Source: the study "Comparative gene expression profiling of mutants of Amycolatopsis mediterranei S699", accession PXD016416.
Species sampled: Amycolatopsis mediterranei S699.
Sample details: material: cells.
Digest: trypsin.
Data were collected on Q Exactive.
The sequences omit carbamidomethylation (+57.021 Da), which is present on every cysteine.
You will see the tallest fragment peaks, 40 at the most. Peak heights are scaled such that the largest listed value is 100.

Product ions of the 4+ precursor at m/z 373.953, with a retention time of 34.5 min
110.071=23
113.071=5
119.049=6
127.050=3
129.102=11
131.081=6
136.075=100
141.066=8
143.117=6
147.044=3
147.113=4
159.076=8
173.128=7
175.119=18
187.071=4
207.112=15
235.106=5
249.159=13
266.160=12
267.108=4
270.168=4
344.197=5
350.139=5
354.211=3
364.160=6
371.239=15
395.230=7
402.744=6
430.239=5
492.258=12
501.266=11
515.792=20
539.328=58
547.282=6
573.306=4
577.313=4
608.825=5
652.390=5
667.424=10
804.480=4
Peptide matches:
1. LYADPEHKPAPVR | 99%
Modified residues: none
Source protein: Coenzyme F420-dependent N5,N10-methenyltetrahydromethanopterin reductase (RAM_47445, A0A9R0UFI4)
Location: 122-134
Organism: Amycolatopsis mediterranei
Neutral mass: 1491.783 Da
Peaks accounted for:
175.119: y1
371.239: y3
539.328: y5
270.168: y5++
667.424: y6
804.480: y7
402.744: y7++
515.792: y9++
344.197: y9+++
573.306: y10++
608.825: y11++
354.211: y3-NH3
249.159: a2
159.076: int. AD-CO
187.071: int. AD
207.112: int. YA-CO
235.106: int. YA
266.160: int. HK
267.108: int. EH
364.160: int. PEH
492.258: int. PEHK
110.071: Imm-H
136.075: Imm-Y